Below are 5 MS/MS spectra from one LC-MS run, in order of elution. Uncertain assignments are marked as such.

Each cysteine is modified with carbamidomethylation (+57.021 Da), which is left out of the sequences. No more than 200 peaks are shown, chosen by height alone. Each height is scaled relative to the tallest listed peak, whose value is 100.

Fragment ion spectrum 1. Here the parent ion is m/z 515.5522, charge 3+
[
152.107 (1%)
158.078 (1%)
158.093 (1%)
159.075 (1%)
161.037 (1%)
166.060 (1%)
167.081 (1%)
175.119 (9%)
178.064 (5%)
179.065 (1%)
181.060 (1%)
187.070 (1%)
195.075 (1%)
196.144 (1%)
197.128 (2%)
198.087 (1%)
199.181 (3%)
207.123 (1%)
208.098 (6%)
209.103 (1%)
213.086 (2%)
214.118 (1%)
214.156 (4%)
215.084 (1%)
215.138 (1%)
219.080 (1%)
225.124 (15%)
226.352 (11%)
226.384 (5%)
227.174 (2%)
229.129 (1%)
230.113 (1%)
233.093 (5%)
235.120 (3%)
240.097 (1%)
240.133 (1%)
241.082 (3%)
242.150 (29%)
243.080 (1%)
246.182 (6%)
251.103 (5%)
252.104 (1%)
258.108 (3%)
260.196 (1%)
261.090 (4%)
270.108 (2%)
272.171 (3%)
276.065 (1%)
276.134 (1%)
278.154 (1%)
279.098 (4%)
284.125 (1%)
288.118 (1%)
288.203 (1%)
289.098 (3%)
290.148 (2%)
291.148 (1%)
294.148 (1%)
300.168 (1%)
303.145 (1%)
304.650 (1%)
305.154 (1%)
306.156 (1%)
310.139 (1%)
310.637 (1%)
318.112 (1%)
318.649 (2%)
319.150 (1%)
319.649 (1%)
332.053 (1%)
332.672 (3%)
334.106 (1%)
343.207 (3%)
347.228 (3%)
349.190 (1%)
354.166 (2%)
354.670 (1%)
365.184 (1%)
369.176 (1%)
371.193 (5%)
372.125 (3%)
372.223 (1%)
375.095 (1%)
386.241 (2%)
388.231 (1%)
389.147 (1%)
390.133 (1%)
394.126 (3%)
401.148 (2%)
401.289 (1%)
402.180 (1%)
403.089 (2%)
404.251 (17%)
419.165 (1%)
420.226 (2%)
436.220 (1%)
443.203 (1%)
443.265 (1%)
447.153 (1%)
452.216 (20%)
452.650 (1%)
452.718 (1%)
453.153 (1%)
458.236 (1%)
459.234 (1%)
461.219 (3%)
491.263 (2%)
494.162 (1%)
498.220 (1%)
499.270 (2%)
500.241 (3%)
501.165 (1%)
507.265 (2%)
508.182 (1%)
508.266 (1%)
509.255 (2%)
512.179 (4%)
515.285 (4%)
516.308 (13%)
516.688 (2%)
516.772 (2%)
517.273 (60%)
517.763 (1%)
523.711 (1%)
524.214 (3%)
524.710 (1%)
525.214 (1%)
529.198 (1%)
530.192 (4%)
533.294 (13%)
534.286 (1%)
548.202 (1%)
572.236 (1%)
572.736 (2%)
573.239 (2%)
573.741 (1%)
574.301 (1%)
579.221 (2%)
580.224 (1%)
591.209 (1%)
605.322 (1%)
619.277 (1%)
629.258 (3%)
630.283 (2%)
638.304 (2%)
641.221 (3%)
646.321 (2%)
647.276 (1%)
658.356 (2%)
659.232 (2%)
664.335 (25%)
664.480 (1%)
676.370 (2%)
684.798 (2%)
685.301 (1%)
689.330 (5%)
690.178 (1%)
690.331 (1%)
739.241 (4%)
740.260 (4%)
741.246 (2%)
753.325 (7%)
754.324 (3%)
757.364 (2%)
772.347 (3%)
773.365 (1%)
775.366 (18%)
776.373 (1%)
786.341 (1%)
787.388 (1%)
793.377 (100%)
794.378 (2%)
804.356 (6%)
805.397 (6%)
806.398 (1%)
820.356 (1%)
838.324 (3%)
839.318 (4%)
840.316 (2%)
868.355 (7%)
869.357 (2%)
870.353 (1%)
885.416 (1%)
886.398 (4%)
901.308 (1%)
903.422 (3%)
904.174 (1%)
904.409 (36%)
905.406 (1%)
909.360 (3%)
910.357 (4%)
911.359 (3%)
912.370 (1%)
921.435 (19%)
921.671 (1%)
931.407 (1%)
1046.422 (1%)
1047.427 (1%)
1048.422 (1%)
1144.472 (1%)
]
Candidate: CQLPHAVCCEDR (0.85)
Elemental formula: C60H97N21O21S3
Share of listed intensity explained: 6%
Bonds covered: 9 of 11
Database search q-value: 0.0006
From protein: Progranulin (GRN, P28799)
Observed mass: 1543.635 Da
Annotation: 175.119 y1, 689.330 b6-18, 739.241 y5, 838.324 y6, 909.360 y7, 289.098 b2, 318.649 b5(2+), 290.148 y2, 354.166 b6(2+), 579.221 y4, 319.150 b5(2+) 13C, 572.236 y9(2+), 690.331 b6-18 13C, 523.711 y8(2+), 402.180 b3, 354.670 b6(2+) 13C, 310.139 b5-17(2+), 319.649 b5(2+) 13C2, 158.093 y1-17, 619.277 b5-17, 580.224 y4 13C, 1046.422 y8

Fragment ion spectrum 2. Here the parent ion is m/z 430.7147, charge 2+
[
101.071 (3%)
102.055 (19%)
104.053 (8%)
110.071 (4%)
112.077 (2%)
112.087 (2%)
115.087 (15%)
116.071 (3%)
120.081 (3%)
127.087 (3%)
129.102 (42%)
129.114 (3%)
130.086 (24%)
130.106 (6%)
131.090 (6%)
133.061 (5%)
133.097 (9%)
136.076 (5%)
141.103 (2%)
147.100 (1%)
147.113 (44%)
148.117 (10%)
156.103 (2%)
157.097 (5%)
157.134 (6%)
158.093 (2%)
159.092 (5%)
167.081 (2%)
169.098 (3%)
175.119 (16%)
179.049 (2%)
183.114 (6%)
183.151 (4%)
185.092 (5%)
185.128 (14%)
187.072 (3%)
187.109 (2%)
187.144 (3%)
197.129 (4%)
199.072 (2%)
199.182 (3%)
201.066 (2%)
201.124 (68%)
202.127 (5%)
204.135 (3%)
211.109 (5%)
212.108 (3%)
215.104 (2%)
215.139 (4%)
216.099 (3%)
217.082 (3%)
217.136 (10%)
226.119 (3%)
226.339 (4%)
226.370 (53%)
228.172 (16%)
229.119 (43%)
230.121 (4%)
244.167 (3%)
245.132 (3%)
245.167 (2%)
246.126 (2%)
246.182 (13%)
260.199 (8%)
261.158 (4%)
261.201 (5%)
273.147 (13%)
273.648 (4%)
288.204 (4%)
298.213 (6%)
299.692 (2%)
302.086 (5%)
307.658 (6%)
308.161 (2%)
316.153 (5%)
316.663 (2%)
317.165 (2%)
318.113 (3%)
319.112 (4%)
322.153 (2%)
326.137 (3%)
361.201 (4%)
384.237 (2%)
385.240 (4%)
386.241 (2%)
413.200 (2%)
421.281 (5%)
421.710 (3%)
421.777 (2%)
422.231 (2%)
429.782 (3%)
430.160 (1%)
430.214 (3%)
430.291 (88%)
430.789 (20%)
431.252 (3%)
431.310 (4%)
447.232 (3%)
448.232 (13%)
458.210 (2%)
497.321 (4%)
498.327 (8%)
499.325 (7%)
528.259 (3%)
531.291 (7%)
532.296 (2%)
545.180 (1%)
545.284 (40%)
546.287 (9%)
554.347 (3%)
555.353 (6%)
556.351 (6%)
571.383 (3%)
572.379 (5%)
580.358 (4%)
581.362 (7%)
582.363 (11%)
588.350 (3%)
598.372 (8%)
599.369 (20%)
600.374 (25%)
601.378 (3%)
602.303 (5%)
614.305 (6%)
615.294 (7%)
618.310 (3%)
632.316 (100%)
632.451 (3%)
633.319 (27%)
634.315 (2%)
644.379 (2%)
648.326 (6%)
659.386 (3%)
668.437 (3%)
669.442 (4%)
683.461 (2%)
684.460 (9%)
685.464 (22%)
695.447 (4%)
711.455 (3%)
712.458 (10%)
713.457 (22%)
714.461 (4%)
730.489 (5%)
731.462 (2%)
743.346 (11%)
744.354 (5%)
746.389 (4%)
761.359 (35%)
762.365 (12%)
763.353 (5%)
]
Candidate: VESPSWR (0.99)
Elemental formula: C38H57N11O12
Share of listed intensity explained: 37%
Bonds covered: 6 of 6
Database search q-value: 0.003
From protein: Unconventional myosin-Ic (MYO1C, O00159)
Observed mass: 859.415 Da
Annotation: 632.316 y5, 201.124 a2, 229.119 b2, 545.284 y4, 761.359 y6, 633.319 y5 13C, 102.055 immonium E, 175.119 y1, 273.147 y4(2+), 448.232 y3, 762.365 y6 13C, 743.346 y6-18, 546.287 y4 13C, 615.294 y5-17, 307.658 y5-18(2+), 614.305 y5-18, 159.092 immonium W, 211.109 b2-18, 316.153 b3, 202.127 a2 13C, 744.354 y6-18 13C, 273.648 y4(2+) 13C, 361.201 y2, 230.121 b2 13C, 528.259 y4-17, 129.114 immonium R, 421.710 precursor-18(2+), 413.200 b4, 308.161 y5-18(2+) 13C, 112.087 immonium R-17, 316.663 y5(2+), 158.093 y1-17

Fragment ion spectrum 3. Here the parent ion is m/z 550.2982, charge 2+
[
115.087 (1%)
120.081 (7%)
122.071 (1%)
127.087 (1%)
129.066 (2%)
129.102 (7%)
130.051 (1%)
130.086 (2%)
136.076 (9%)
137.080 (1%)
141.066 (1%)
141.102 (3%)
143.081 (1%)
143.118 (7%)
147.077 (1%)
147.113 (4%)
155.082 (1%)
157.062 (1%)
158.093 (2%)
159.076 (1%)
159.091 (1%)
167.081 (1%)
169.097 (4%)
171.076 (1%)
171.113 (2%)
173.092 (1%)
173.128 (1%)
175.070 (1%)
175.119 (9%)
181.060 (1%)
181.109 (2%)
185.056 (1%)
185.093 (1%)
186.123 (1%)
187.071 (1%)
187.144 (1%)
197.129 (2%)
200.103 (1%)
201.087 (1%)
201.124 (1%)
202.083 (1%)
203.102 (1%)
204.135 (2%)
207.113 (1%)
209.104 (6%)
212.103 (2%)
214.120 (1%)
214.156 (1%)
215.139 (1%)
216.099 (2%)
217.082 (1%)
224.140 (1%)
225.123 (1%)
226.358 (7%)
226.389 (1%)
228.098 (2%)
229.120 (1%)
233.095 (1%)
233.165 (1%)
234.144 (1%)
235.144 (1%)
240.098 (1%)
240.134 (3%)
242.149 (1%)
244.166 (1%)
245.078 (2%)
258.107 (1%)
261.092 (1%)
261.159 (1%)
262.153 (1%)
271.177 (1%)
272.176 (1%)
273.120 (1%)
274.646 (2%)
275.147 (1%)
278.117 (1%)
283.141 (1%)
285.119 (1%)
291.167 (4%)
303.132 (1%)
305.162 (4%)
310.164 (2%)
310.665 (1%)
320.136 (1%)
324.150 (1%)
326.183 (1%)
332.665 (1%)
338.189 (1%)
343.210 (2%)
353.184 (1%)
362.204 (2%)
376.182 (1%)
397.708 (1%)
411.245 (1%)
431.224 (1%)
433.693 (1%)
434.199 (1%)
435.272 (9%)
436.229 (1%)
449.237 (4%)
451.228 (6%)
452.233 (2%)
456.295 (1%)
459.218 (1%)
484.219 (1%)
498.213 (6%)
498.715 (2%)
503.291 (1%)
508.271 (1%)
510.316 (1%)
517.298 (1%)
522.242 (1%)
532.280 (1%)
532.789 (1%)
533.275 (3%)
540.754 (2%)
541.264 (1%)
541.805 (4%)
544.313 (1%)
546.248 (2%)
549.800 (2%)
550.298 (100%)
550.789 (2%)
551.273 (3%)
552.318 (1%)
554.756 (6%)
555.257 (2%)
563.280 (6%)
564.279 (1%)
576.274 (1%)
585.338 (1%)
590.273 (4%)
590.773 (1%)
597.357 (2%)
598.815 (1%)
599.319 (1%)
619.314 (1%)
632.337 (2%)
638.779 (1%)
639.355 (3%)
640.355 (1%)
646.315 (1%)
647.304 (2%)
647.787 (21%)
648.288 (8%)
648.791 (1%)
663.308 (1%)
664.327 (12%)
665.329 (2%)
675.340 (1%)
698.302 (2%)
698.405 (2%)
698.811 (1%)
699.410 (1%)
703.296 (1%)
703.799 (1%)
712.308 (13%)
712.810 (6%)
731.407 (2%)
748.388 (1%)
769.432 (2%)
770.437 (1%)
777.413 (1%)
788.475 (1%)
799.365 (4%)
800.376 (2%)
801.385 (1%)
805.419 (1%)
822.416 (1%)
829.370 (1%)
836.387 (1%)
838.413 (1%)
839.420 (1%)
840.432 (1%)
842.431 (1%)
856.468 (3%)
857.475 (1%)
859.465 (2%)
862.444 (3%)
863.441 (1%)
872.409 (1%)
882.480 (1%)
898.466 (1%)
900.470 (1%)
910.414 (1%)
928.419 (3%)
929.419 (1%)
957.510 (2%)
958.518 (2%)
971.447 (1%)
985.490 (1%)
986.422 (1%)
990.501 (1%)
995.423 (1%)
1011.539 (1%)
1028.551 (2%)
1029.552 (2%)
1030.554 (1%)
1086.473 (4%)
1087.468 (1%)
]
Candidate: AATSATSVHVR (0.90)
Elemental formula: C45H78N16O16
Share of listed intensity explained: 29%
Bonds covered: 9 of 10
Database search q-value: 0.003
From protein: MICAL-like protein 2 (MICALL2, Q8IY33)
Observed mass: 1098.582 Da
Annotation: 550.298 precursor(2+), 175.119 y1, 590.273 b7, 856.468 y8, 957.510 y9, 769.432 y7, 1029.552 y10 13C, 1028.551 y10, 698.405 y6, 597.357 y5, 958.518 y9 13C, 158.093 y1-17, 857.475 y8 13C, 770.437 y7 13C, 699.410 y6 13C, 115.087 a2, 143.081 b2, 1030.554 y10 13C2, 510.316 y4, 411.245 y3, 1011.539 y10-17

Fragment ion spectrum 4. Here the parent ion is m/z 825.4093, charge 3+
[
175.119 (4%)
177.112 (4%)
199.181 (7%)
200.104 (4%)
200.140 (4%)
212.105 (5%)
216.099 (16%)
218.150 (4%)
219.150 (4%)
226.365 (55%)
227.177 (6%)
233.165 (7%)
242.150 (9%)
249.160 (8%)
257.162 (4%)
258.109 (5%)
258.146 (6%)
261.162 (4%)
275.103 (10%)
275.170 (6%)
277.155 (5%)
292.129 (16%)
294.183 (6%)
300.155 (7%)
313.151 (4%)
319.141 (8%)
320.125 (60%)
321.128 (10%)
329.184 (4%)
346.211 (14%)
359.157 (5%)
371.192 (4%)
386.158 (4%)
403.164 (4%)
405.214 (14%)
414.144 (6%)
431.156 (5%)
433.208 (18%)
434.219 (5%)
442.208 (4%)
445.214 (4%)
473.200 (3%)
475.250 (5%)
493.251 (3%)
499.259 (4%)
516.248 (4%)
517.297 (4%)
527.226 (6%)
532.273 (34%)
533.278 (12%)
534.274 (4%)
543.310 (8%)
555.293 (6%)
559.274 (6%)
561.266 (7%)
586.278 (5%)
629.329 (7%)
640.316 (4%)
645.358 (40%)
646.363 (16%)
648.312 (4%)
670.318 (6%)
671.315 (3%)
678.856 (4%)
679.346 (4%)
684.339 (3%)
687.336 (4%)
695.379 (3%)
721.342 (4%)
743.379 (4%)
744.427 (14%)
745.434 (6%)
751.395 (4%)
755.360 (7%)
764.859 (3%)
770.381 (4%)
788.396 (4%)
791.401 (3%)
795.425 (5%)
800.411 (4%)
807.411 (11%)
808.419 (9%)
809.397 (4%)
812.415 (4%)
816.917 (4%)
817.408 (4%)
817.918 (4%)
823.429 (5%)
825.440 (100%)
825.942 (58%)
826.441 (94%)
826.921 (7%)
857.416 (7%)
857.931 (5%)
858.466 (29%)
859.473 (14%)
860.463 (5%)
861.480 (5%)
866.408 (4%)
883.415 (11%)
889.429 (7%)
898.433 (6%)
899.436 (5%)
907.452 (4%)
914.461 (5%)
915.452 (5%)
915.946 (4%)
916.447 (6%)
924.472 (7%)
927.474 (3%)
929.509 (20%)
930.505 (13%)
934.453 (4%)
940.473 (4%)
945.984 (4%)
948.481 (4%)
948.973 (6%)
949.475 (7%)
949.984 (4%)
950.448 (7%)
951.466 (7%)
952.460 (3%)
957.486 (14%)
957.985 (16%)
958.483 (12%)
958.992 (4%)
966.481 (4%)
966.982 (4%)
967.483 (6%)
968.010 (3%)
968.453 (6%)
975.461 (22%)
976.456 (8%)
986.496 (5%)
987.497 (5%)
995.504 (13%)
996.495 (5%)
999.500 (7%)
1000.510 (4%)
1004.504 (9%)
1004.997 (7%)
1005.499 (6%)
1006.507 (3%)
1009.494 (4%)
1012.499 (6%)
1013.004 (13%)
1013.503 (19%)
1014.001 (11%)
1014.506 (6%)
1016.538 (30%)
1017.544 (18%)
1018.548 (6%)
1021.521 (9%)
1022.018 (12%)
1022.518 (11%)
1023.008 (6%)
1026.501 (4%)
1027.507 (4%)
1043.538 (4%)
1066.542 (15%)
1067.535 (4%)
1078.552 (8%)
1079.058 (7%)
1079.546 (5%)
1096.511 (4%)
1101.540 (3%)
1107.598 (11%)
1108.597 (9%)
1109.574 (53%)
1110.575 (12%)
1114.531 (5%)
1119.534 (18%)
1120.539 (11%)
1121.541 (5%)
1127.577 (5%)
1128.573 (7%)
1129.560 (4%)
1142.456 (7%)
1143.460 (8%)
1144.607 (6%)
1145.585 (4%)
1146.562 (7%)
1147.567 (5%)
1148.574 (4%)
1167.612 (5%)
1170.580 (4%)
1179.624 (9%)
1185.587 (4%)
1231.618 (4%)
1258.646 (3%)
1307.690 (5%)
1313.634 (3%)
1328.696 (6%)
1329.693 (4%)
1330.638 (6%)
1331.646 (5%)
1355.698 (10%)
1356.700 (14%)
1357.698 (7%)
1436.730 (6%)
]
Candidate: NGFIQSLKDDPS(+27.99)QSANVLGEAQK (0.60); or NGFIQS(+27.99)LKDDPSQSANVLGEAQK (0.10); or NGFIQSLK(+27.99)DDPSQSANVLGEAQK (0.10)
The site of the modification is ambiguous.
Observed mass: 2473.206 Da
Annotation (best match): 645.358 y6, 532.273 y5, 1016.538 y10, 858.466 y8, 929.509 y9, 1013.503 y19-17(2+), 1017.544 y10 13C, 646.363 y6 13C, 346.211 y3, 1356.700 y13, 744.427 y7, 859.473 y8 13C, 1013.004 y19-18(2+), 930.505 y9 13C, 1022.018 y19(2+), 533.278 y5 13C, 1022.518 y19(2+) 13C, 1014.001 y19-17(2+) 13C, 1078.552 y20(2+), 319.141 b3, 1079.058 y20(2+) 13C, 999.500 y10-17, 949.475 y18-17(2+), 1357.698 y13 13C, 300.155 internal-LGE, 258.146 y2-17, 1144.607 y11, 1018.548 y10 13C2, 1014.506 y19-17(2+) 13C2, 1330.638 b12, 670.318 y13-17(2+), 916.447 b17(2+) 13C2, 745.434 y7 13C, 948.973 y18-18(2+), 275.170 y2, 857.931 y16(2+), 987.497 b9-17 13C, 258.109 internal-GEA, 986.496 b9-17, 914.461 y17(2+), 1331.646 b12 13C, 1127.577 y11-17, 915.452 b17(2+), 475.250 y4, 359.157 internal-KDD, 678.856 y13(2+), 371.192 internal-LGEA, 743.379 b7-17, 949.984 y18-17(2+) 13C, 257.162 y2-18, 1000.510 y10-17 13C, 721.342 b13-17(2+), 329.184 y3-17, 915.946 b17(2+) 13C, 764.859 b14-17(2+), 1101.540 b10-17

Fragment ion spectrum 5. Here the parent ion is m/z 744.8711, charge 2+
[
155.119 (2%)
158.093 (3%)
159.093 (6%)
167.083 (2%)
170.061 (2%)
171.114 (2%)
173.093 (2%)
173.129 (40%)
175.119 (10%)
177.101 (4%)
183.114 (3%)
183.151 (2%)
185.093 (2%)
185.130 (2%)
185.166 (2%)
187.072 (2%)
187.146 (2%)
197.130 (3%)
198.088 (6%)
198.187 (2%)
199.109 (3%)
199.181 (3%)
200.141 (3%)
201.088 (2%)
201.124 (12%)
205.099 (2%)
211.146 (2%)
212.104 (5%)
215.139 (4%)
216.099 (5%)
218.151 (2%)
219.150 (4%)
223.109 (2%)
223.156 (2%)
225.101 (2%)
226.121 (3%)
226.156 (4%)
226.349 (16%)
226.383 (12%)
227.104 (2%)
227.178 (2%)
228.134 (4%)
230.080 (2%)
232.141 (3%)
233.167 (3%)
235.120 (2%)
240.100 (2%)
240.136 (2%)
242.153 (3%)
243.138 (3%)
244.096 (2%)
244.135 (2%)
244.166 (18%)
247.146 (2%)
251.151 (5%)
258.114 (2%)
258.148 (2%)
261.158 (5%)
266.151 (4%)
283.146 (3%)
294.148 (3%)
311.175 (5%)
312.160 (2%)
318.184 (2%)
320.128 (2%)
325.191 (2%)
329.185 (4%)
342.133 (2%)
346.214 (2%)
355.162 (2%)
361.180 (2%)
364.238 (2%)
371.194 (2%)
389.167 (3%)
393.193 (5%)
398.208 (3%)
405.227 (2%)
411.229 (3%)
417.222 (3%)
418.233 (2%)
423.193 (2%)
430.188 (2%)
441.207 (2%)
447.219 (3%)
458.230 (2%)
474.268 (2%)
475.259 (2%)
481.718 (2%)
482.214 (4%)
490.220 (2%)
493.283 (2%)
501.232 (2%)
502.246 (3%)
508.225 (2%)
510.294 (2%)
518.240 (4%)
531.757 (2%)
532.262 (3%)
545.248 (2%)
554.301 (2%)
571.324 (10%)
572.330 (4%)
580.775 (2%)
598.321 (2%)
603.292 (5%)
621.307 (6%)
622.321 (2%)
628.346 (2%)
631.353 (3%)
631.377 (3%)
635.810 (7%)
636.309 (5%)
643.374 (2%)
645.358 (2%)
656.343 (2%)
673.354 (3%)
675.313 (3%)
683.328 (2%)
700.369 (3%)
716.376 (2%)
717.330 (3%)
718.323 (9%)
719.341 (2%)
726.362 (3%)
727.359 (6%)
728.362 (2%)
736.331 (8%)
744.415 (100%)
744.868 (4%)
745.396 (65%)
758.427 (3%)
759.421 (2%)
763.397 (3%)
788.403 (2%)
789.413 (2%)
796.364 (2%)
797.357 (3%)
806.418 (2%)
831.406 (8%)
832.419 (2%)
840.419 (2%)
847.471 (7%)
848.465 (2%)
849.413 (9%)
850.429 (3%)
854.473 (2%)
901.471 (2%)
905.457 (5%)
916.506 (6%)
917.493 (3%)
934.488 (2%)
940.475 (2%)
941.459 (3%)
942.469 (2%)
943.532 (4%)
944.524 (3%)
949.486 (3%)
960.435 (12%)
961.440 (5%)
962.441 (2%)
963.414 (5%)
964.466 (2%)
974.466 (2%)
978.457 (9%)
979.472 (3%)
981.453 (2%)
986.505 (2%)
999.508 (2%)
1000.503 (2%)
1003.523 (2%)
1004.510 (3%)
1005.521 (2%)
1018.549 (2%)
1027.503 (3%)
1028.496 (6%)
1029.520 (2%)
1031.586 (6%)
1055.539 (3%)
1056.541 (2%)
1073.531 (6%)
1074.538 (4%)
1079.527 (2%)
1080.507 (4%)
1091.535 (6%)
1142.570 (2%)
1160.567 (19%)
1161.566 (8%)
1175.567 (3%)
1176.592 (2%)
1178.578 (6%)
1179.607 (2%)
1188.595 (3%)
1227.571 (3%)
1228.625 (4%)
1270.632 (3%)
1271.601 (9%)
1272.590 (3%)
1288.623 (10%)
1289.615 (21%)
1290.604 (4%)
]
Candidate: TVQS(-18.01)LEIDLDSMR (0.60); or TVQSLE(-18.01)IDLDSMR (0.10); or TVQSLEID(-18.01)LDSMR (0.10); or TVQSLEIDLD(-18.01)SMR (0.05)
The site of the modification is ambiguous.
From protein: Keratin, type I cytoskeletal 18 (KRT18, P05783)
Observed mass: 1487.728 Da
Annotation (best match): 173.129 a2, 1160.567 y10, 201.124 b2, 175.119 y1, 1288.623 y11, 978.457 y8, 718.323 y6-18, 1271.601 y11-17, 849.413 y7, 1161.566 y10 13C, 736.331 y6, 831.406 y7-18, 635.810 y11-18(2+), 1073.531 y9-18, 621.307 y5, 1091.535 y9, 603.292 y5-18, 636.309 y11-18(2+) 13C, 311.175 b3-18, 393.193 y3, 329.185 b3, 1074.538 y9-18 13C, 398.208 b4, 183.114 b2-18, 158.093 y1-17, 850.429 b8-18, 508.225 y4, 622.321 b6-18, 312.160 b3-17, 1079.527 b10-17, 493.283 b5-18

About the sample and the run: This one is from Homo sapiens. The study tests whether a molecular glue-based PROTAC (CV2a), linking a 14-3-3/ERα stabilizer to a VHL ligand, stabilizes the 14-3-3/ERα complex in cells. MCF7 cells were treated with vehicle (DMSO) or 10 µM CV2a for 6 or 24 h, and endogenous 14-3-3 was immunoprecipitated and its interactors were profiled by label-free LC-MS/MS. Experimental condition: strain: MCF7; material: cells; extract: pan-14-3-3 immunoprecipitation. The protease here was trypsin. Acquisition details: instrument Orbitrap Exploris 480, fragmentation HCD.